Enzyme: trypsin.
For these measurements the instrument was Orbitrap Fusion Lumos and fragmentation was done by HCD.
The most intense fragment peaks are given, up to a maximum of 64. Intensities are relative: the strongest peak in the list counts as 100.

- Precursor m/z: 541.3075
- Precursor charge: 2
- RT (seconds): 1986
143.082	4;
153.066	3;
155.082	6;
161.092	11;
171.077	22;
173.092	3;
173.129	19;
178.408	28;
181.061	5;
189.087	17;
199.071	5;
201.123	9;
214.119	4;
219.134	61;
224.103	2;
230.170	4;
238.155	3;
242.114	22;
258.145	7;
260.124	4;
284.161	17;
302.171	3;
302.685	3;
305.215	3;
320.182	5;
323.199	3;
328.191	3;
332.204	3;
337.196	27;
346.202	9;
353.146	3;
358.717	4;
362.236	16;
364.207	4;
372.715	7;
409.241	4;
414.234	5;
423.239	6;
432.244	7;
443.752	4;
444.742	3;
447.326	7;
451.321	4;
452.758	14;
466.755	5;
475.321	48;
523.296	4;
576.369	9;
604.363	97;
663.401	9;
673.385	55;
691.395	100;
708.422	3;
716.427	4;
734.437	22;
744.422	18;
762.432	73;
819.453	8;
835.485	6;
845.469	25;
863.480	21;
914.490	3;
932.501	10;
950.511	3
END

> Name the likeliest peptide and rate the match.
(+304.21)-GLESATSL
Estimated probability: 0.99

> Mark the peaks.
| m/z | ion |
|---|---|
| 219.134 | y2 |
| 320.182 | y3 |
| 362.236 | b1 |
| 475.321 | b2 |
| 604.363 | b3 |
| 691.395 | b4 |
| 762.432 | b5 |
| 863.480 | b6 |
| 950.511 | b7 |
| 201.123 | y2-H2O |
| 302.171 | y3-H2O |
| 673.385 | b4-H2O |
| 744.422 | b5-H2O |
| 845.469 | b6-H2O |
| 932.501 | b7-H2O |
| 447.326 | a2 |
| 576.369 | a3 |
| 663.401 | a4 |
| 734.437 | a5 |
| 835.485 | a6 |
| 155.082 | int(AT-H2O) |
| 161.092 | int(TS-CO) |
| 171.077 | int(TS-H2O) |
| 173.092 | int(AT) |
| 189.087 | int(TS) |
| 242.114 | int(SAT-H2O) |
| 260.124 | int(SAT) |
| 305.215 | intact tag |